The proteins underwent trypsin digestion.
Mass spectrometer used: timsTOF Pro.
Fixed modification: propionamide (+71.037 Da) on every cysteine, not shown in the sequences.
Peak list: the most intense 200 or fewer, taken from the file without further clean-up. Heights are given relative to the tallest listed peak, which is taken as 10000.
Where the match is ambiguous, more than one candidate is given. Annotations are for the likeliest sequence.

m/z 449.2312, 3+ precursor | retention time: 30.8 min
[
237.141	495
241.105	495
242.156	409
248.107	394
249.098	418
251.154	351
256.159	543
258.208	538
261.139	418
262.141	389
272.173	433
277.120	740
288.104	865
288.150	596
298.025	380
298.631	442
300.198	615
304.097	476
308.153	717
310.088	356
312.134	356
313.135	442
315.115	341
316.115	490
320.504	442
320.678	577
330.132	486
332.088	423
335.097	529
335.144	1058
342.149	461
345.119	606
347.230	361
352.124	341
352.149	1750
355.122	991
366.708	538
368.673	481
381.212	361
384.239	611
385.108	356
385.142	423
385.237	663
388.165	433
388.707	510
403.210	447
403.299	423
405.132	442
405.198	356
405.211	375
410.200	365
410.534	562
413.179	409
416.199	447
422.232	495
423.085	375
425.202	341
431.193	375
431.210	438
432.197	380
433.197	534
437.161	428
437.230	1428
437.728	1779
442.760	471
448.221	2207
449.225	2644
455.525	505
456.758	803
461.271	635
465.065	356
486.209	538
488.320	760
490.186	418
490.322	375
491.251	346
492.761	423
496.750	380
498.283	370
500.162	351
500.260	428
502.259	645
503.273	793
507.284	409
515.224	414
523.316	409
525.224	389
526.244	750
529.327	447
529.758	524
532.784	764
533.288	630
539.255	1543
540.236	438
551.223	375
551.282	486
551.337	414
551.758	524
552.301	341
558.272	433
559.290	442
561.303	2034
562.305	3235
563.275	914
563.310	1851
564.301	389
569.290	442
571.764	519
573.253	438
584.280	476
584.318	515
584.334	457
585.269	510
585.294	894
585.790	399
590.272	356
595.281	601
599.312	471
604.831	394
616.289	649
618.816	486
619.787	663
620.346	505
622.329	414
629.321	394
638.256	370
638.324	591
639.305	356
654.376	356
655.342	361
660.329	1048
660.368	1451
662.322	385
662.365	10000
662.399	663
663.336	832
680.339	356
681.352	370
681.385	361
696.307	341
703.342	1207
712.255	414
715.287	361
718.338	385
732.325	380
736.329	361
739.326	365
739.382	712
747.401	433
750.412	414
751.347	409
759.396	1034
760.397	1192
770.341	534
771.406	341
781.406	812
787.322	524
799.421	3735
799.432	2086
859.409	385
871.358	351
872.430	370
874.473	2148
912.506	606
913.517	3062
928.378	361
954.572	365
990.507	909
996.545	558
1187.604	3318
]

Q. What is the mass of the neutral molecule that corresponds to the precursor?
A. In daltons, 1344.672, from (m/z − 1.00728) × 3.

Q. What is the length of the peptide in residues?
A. It has 11 residues.

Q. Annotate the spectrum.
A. 488.320 y4 | 662.365 y5 +C | 799.421 y6 +H | 912.506 y7 +L | 456.758 y7^2+ | 507.284 y8^2+ +T | 1187.604 y9 +C | 781.406 y6-H2O | 498.283 y8-H2O^2+ | 585.294 y9-H2O^2+ | 315.115 b3-H2O | 449.225 precursor^3+ | 526.244 CTLH internal

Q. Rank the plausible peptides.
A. ASCTLHCSILR
Conf.: probable, 95%